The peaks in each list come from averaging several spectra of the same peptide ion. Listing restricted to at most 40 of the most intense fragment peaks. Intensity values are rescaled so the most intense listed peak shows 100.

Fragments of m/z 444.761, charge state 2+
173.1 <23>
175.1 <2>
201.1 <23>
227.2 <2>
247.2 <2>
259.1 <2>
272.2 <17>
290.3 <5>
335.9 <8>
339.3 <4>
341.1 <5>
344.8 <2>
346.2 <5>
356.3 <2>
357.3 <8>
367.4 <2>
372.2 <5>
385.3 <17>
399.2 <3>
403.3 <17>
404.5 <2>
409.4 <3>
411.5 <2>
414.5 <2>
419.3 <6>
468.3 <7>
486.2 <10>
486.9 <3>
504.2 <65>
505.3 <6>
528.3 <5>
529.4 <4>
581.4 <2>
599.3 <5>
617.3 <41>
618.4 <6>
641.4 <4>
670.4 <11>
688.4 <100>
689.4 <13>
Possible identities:
1) SLALTIDR (prob. 99%)
Modified residues: none; Molecular formula: C38H69N11O13; Theoretical neutral mass: 887.5076 Da; Share of listed intensity explained: 83%; From protein: 2,3-bisphosphoglycerate-dependent phosphoglycerate mutase (gpmA, P62707); Residues: 153-160; Protein's organism: Escherichia coli; Order taken from the database: S1-L2
Explained peaks: a2 = 173.1, y1 = 175.1, b2 = 201.1, b3 = 272.2, y2 = 290.3, y6-18^2+ = 335.9, y6^2+ = 344.8, b4 = 385.3, y3 = 403.3, b5-18 = 468.3, b5 = 486.2, y4 = 504.2, y4 isotope = 505.3, b6-18 = 581.4, y5 = 617.3, y5 isotope = 618.4, y6-18 = 670.4, y6 = 688.4, y6 isotope = 689.4

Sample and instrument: Organism: Escherichia coli. Fragmentation type: CID. The fragment scans are low resolution (about ±0.5 m/z).